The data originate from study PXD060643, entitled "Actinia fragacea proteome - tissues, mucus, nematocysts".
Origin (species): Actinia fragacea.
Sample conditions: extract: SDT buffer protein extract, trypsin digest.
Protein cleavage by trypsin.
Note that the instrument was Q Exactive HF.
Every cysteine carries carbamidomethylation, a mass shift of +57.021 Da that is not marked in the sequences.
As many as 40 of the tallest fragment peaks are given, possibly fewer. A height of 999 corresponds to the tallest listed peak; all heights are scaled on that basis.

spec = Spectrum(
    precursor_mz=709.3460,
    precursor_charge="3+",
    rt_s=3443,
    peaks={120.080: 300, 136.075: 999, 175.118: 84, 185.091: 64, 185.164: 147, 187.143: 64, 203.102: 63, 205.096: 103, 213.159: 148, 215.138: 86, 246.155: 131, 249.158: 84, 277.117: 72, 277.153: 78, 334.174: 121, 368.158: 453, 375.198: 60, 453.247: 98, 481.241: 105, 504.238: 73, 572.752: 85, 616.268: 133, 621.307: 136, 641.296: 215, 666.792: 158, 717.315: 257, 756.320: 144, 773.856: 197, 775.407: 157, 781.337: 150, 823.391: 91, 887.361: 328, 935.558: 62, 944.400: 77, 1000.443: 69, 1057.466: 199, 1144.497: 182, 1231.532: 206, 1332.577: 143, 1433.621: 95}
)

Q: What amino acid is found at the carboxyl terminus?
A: It is arginine (R).

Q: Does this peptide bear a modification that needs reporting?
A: No.

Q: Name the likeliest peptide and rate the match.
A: FGYLVLTTSSGIMDHEEAR
Conf.: very high, 99%

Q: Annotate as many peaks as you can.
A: 175.12 y1 +R, 246.16 y2 +A, 375.20 y3 +E, 504.24 y4 +E, 641.30 y5 +H, 756.32 y6 +D, 887.36 y7 +M, 1000.44 y8 +I, 1057.47 y9 +G, 1144.50 y10 +S, 572.75 y10++, 1231.53 y11 +S, 616.27 y11++, 1332.58 y12 +T, 666.79 y12++, 1433.62 y13 +T, 717.32 y13++, 773.86 y14++ +L, 823.39 y15++ +V, 205.10 b2 +FG, 368.16 b3 +Y, 481.24 b4 +L, 453.25 a4, 185.09 TT-H2O internal, 185.16 LV-CO internal, 187.14 LT-CO internal, 203.10 TT internal, 213.16 LV internal, 215.14 LT internal, 249.16 YL-CO internal, 277.15 YL internal, 334.17 GYL internal, 120.08 imm(F), 136.08 imm(Y)